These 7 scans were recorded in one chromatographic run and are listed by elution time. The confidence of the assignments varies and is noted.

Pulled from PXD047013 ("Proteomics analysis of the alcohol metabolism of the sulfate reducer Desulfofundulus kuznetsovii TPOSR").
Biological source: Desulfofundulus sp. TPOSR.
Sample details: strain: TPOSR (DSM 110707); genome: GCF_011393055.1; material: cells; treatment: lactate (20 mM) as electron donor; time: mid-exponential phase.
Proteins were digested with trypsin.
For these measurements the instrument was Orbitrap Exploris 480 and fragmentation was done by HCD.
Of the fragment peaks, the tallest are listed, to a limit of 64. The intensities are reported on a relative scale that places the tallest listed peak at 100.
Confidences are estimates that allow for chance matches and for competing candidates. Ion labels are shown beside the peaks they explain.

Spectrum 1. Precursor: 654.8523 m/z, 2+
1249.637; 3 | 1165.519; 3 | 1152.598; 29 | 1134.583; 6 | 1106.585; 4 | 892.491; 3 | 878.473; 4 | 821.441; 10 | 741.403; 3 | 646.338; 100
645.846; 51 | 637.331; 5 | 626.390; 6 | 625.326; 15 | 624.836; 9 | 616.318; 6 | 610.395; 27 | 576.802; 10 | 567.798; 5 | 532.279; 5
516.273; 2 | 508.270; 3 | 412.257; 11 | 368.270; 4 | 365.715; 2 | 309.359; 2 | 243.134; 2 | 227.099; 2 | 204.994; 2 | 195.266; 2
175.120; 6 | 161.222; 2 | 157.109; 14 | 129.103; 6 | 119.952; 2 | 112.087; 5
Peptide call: unidentified

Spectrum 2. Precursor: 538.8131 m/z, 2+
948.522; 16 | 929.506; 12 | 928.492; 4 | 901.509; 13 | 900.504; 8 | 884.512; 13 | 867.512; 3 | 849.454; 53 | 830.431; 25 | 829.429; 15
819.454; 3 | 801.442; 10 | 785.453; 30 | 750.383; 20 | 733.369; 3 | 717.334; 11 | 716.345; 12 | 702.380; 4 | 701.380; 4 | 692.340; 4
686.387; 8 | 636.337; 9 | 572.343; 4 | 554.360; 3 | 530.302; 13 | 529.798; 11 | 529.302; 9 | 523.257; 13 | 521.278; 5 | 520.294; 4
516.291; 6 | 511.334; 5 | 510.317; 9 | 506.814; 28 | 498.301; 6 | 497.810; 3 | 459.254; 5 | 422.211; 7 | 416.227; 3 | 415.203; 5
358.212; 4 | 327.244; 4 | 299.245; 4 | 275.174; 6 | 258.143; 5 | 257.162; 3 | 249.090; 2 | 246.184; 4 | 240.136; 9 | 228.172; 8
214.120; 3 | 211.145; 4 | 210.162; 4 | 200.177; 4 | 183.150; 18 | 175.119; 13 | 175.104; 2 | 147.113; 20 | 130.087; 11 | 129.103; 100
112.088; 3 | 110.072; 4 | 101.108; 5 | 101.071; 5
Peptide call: no confident match

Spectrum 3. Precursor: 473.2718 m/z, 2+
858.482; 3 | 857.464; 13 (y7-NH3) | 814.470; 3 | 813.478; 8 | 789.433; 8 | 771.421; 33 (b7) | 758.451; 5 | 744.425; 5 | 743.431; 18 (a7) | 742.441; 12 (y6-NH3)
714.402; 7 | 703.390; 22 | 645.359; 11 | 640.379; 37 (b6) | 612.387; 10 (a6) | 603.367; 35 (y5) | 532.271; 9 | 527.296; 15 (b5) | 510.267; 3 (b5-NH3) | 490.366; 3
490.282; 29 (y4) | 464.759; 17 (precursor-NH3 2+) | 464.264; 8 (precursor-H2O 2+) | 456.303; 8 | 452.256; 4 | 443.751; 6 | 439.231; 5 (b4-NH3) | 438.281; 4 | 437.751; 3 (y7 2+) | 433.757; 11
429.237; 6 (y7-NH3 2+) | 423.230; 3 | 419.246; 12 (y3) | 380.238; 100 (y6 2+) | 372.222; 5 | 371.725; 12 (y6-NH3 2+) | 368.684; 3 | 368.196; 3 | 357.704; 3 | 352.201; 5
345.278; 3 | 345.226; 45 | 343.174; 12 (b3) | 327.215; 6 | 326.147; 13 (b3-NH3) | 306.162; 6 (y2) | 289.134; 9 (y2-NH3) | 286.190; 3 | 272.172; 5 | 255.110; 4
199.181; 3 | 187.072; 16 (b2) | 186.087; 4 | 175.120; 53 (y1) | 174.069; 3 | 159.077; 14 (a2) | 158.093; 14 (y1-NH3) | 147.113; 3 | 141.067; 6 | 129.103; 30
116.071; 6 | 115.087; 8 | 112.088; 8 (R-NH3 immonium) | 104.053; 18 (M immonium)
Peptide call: ADRLALMR [secure]
Modified residues: none; Residues whose order the peaks leave open: none

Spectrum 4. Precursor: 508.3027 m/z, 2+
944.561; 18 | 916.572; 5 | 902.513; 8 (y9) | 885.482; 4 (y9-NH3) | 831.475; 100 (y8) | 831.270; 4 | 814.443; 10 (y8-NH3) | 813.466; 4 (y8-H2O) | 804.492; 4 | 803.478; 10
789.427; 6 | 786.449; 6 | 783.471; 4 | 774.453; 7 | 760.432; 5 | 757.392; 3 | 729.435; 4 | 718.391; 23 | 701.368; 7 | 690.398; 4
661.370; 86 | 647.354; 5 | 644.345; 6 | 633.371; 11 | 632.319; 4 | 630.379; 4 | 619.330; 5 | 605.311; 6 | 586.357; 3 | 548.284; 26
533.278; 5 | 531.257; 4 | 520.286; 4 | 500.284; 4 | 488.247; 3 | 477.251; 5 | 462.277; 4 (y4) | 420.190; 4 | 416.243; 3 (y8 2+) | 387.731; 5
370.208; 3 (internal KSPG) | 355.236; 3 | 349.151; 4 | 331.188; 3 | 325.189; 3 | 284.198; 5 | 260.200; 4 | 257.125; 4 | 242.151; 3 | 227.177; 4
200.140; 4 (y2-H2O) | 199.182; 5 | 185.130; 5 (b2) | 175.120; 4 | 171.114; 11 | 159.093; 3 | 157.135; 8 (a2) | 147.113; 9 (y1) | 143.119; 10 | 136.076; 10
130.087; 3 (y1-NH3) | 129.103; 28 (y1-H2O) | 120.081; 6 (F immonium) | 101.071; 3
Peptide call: LAKSPGFPAK [uncertain]

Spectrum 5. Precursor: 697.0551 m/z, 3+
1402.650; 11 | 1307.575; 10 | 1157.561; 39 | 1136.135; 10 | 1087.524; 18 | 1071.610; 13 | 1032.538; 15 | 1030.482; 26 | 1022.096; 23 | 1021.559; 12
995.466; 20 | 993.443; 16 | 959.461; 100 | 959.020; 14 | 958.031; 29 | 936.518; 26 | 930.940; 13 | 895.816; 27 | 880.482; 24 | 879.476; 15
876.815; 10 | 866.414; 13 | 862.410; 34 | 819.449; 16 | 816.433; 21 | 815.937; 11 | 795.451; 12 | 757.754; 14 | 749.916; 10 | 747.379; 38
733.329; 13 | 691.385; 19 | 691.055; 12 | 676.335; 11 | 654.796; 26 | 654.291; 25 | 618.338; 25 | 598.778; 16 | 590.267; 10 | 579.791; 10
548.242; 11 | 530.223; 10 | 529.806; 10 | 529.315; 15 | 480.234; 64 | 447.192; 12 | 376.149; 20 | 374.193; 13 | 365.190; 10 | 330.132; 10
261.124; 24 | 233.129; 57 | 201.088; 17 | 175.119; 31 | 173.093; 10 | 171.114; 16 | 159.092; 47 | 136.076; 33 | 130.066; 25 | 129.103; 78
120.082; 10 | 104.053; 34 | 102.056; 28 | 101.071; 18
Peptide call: not identified

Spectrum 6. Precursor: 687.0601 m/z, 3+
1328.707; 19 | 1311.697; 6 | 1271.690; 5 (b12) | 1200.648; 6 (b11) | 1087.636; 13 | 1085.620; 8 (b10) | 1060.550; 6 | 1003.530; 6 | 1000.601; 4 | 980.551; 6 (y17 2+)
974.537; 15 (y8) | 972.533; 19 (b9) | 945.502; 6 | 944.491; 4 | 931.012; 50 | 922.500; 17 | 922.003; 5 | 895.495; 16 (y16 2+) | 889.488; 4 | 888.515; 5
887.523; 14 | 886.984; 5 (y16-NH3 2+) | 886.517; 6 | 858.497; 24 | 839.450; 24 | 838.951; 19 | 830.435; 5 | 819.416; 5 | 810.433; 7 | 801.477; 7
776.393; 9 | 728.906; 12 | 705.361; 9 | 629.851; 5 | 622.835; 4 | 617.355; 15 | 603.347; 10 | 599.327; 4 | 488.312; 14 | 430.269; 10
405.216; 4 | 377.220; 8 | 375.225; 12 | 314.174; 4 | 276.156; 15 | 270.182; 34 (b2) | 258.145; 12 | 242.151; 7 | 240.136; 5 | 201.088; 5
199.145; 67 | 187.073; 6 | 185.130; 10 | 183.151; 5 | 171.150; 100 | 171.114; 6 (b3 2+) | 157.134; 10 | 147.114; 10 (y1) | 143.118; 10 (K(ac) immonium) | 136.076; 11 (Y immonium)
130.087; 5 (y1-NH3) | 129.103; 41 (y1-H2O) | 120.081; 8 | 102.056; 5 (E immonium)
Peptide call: VK(ac)AGQVLAYIDAREIKDK [favoured]

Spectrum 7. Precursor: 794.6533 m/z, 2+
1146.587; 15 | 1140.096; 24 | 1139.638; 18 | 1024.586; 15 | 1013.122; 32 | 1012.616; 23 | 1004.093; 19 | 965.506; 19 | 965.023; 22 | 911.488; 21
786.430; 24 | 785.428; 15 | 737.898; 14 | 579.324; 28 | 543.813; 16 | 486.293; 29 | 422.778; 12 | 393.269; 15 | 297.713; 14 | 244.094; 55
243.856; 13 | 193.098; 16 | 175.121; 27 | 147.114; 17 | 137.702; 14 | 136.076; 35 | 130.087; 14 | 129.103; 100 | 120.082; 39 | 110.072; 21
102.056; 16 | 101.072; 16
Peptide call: no confident match